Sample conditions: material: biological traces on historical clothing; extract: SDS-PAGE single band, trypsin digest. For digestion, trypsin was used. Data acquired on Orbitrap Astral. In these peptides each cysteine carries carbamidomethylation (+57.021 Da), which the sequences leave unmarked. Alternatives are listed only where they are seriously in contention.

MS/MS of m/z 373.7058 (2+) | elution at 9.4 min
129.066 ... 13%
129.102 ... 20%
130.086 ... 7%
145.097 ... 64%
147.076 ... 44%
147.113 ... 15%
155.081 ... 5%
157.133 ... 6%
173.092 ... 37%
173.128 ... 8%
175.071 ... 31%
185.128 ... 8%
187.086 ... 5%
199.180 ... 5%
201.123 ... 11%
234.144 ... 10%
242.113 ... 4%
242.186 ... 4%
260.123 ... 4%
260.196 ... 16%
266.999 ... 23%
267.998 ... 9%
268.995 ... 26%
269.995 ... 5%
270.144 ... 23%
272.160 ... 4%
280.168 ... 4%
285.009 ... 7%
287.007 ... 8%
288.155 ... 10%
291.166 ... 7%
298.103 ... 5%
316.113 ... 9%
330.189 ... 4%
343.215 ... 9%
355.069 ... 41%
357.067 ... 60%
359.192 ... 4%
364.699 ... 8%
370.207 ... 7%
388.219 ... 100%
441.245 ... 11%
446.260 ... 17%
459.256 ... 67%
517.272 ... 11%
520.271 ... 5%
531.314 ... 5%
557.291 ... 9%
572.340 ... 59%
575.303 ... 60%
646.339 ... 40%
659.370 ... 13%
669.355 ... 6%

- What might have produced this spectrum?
  SSLAPGSK
Estimated confidence: secure, 99%

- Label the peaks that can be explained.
  147.11: y1+; 234.14: y2+; 291.17: y3+; 388.22: y4+; 459.26: y5+; 572.34: y6+; 659.37: y7+; 330.19: y7++; 175.07: b2+; 288.16: b3+; 359.19: b4+; 129.10: y1-H2O+; 130.09: y1-NH3+; 370.21: y4-H2O+; 441.25: y5-H2O+; 270.14: b3-H2O+; 147.08: a2+; 364.70: precursor-H2O++; 155.08: int. PG; 157.13: int. LA-CO; 173.13: int. SL-CO; 185.13: int. LA; 201.12: int. SL; 242.11: int. PGS; 272.16: int. SLA

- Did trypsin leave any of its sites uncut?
  No.

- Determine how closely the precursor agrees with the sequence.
  Against the calculated m/z of 373.7058, the error is 0.0 ppm.

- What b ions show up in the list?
  b2, b3 and b4.

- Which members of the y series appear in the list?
  y1, y2, y3, y4, y5, y6 and y7.